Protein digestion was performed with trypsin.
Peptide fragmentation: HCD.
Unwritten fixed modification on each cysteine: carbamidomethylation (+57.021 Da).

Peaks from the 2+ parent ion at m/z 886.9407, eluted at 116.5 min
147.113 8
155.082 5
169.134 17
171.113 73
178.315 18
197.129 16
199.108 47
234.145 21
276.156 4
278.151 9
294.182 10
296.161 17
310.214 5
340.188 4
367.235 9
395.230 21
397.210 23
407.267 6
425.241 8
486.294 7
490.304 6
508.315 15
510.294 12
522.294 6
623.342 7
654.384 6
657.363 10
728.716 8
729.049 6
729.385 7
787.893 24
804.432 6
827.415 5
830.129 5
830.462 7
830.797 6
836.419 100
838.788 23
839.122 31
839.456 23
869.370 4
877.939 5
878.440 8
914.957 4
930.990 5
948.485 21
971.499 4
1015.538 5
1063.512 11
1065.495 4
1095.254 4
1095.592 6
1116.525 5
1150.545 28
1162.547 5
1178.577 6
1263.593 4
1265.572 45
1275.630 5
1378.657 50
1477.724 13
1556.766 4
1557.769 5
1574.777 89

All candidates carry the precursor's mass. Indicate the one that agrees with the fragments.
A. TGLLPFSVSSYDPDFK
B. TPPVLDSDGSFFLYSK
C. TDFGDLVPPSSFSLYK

Choice B, TPPVLDSDGSFFLYSK. Matched ions (b and y): 3 for A, 22 for B and 6 for C.

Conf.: very high
Fragment annotation:
- y1, 147.113
- int(PV-CO), 169.134
- a2, 171.113
- int(PV), 197.129
- b2, 199.108
- y2, 234.145
- b3-H2O, 278.151
- int(PPV), 294.182
- b3, 296.161
- int(PVL), 310.214
- a4, 367.235
- b4, 395.230
- y3, 397.210
- int(PPVL), 407.267
- int(PVLD), 425.241
- b5-H2O, 490.304
- b5, 508.315
- y4, 510.294
- int(PPVLD), 522.294
- b6, 623.342
- y5, 657.363
- y14++, 787.893
- y6, 804.432
- y15-H2O++, 827.415
- y15++, 836.419
- precursor-H2O++, 877.939
- precursor-H2O++ isotope, 878.440
- y8, 948.485
- y9, 1063.512
- b11, 1116.525
- y10, 1150.545
- b12, 1263.593
- y11, 1265.572
- y12, 1378.657
- y13, 1477.724
- y14-H2O, 1556.766
- y14-H2O isotope, 1557.769
- y14, 1574.777